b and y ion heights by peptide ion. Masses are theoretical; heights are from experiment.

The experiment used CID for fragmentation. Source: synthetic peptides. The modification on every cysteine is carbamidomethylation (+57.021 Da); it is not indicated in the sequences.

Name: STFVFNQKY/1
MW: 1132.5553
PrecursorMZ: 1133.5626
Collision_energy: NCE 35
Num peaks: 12
336.155 12 b3
435.224 23 b4
438.235 10 y3
552.278 43 y4
582.292 27 b5
696.335 23 b6
699.346 81 y5
798.414 40 y6
824.394 100 b7
945.483 43 y7
952.489 31 b8
1046.531 4 y8

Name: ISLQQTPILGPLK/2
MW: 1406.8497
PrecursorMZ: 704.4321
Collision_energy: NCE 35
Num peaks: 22
314.207 2 b3
357.250 8 y3
414.271 49 y4
442.266 16 b4
527.355 27 y5
547.832 17 y10^2+
570.325 17 b5
604.374 56 y11^2+
640.439 4 y6
647.890 14 y12^2+
671.372 24 b6
737.492 100 y7
768.425 1 b7
838.540 79 y8
881.509 13 b8
966.598 81 y9
994.593 27 b9
1051.615 8 b10
1094.657 24 y10
1207.741 5 y11
1261.751 9 b12
1294.773 2 y12

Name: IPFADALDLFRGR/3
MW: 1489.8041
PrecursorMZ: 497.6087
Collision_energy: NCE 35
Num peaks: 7
211.144 8 b2
324.701 19 y5^2+
474.275 8 y8^2+
531.788 12 y9^2+
567.307 38 y10^2+
640.841 69 y11^2+
689.367 100 y12^2+

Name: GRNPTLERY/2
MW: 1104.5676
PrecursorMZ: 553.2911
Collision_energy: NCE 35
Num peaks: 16
182.081 6 y1
214.130 22 b2
328.173 39 b3
338.182 56 y2
389.708 11 y6^2+
462.754 78 b8^2+
467.225 17 y3
524.780 6 y8^2+
526.273 17 b5
580.309 17 y4
639.357 33 b6
681.357 11 y5
768.400 89 b7
778.409 100 y6
892.452 50 y7
924.501 11 b8

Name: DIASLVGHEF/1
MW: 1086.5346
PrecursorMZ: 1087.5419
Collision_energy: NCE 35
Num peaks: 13
387.187 1 b4
432.188 16 y3
489.209 27 y4
500.271 2 b5
588.278 18 y5
599.340 6 b6
656.361 4 b7
701.362 7 y6
788.394 18 y7
793.420 41 b8
859.431 13 y8
922.463 100 b9
972.515 16 y9

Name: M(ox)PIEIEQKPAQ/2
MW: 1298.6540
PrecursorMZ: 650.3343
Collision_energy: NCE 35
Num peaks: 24
218.114 6 y2
245.095 22 b2
315.166 61 y3
350.685 2 y6^2+
358.180 43 b3
407.227 4 y7^2+
443.261 47 y4
471.748 2 y8^2+
487.222 43 b4
528.290 20 y9^2+
541.781 8 b9^2+
571.320 55 y5
576.817 18 y10^2+
577.300 37 b10^2+
600.306 45 b5
700.362 96 y6
729.349 35 b6
813.446 92 y7
857.407 27 b7
942.489 100 y8
985.502 31 b8
1055.573 31 y9
1152.626 6 y10
1153.592 16 b10

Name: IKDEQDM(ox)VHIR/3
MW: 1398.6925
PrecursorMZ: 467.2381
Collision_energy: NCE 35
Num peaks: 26
175.119 5 y1
213.135 5 y3^2+
242.186 10 b2
243.632 2 b4^2+
262.669 2 y4^2+
288.203 9 y2
336.187 9 y5^2+
357.213 4 b3
365.174 1 b6^2+
393.700 5 y6^2+
425.262 20 y3
438.692 3 b7^2+
457.729 32 y7^2+
486.256 2 b4
488.226 3 b8^2+
522.251 6 y8^2+
524.330 9 y4
556.756 3 b9^2+
579.764 100 y9^2+
613.298 2 b10^2+
614.314 1 b5
643.812 23 y10^2+
671.366 5 y5
729.341 5 b6
786.393 5 y6
914.451 2 y7